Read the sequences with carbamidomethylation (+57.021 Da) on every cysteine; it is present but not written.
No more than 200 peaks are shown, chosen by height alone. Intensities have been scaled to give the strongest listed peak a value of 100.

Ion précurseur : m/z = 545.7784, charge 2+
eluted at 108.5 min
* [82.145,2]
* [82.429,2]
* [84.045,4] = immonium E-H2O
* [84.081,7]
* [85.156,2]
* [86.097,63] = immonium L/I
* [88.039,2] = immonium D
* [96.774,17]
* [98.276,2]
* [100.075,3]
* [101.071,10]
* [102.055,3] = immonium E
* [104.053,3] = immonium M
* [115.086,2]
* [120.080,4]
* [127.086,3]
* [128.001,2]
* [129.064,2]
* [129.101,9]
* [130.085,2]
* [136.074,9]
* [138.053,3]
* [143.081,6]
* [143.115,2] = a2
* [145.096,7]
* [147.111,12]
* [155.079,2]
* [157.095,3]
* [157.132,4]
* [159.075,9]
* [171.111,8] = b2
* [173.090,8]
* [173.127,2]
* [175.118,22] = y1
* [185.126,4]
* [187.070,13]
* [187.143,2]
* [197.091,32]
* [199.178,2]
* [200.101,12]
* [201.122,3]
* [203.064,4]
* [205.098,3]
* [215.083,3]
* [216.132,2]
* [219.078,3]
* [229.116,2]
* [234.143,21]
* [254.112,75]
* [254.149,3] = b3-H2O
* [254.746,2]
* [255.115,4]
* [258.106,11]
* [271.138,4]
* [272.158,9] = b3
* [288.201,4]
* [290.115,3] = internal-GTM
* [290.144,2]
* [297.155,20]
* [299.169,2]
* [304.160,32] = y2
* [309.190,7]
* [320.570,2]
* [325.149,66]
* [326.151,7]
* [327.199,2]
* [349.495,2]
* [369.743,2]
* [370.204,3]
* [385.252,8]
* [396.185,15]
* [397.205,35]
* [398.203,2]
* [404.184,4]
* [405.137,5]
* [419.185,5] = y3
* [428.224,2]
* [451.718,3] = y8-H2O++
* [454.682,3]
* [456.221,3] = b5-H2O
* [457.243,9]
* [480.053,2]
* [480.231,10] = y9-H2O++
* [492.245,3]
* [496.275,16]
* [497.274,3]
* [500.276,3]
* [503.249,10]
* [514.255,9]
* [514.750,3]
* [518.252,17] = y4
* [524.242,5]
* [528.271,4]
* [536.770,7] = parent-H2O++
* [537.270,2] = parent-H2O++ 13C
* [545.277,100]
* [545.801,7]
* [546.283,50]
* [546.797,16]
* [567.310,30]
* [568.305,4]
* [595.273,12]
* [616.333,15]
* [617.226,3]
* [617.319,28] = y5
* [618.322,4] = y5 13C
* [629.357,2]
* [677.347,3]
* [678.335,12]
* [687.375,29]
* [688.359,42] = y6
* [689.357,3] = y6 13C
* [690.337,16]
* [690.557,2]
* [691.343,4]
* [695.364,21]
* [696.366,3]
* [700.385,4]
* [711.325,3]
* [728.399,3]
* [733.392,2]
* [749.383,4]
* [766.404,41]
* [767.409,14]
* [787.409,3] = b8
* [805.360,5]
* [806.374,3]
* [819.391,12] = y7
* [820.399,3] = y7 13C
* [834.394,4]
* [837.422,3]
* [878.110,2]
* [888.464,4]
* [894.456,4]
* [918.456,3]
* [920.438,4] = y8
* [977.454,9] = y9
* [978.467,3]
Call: LGTMAVVDER [99%]
Molecular formula: C45H79N13O16S
Monoisotopic mass: 1089.5488 Da
Precursor mass error: -6.0 ppm
Matched intensity: 23%
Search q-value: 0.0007
Observed mass: 1089.542 Da
Cleavage: one end was not made by the enzyme
Residues whose order the peaks leave open: none

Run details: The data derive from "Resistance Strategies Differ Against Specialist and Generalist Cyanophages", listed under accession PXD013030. The sample: organism: Synechococcus; treatment: cyanophage infection. Digested with trypsin. For these measurements the instrument was Q Exactive and fragmentation was done by HCD.